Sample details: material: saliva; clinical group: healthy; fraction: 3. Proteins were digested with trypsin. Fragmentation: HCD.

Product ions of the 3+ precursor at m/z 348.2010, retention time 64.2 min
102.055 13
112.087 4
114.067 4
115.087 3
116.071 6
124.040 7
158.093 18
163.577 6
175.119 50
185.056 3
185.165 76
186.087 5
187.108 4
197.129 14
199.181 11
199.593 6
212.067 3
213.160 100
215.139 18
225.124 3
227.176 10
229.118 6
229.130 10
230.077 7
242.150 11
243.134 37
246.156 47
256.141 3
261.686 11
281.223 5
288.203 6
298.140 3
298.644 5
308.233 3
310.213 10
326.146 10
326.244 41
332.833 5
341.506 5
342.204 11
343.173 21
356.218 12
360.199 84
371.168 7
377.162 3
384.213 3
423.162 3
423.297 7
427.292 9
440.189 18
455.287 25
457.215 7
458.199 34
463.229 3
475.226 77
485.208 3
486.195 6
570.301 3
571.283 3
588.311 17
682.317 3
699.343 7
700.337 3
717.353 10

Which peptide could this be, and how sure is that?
{"VILEIDNAR": 0.99}

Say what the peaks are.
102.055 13 imm(E)
112.087 4 imm(R-NH3)
114.067 4 none
115.087 3 none
116.071 6 none
124.040 7 none
158.093 18 y1-NH3
163.577 6 none
175.119 50 y1
185.056 3 none
185.165 76 a2
186.087 5 internal-NA
187.108 4 none
197.129 14 none
199.181 11 internal-IL-CO
199.593 6 none
212.067 3 none
213.160 100 b2
215.139 18 internal-LE-CO
225.124 3 internal-LE-H2O
227.176 10 internal-IL
229.118 6 internal-ID
229.130 10 y2-NH3
230.077 7 internal-DN
242.150 11 none
243.134 37 internal-LE
246.156 47 y2
256.141 3 none
261.686 11 none
281.223 5 none
288.203 6 none
298.140 3 none
298.644 5 none
308.233 3 b3-H2O
310.213 10 none
326.146 10 none
326.244 41 b3
332.833 5 none
341.506 5 none
342.204 11 none
343.173 21 y3-NH3
356.218 12 internal-ILE
360.199 84 y3
371.168 7 none
377.162 3 none
384.213 3 none
423.162 3 none
423.297 7 none
427.292 9 a4
440.189 18 none
455.287 25 b4
457.215 7 y4-H2O
458.199 34 y4-NH3
463.229 3 none
475.226 77 y4
485.208 3 none
486.195 6 none
570.301 3 y5-H2O
571.283 3 y5-NH3
588.311 17 y5
682.317 3 none
699.343 7 y6-H2O
700.337 3 none
717.353 10 y6

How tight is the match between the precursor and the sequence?
Compared with the calculated m/z (348.2012), the error amounts to -0.7 ppm.

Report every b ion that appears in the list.
b2, b3 and b4.

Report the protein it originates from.
Keratin, type I cytoskeletal 15 (KRT15, P19012), residues 177 to 185 (other genes whose proteins hold it: 1).

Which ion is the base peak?
mz=213.160; ion=b2; description=the first 2 residues (VI), charge 1+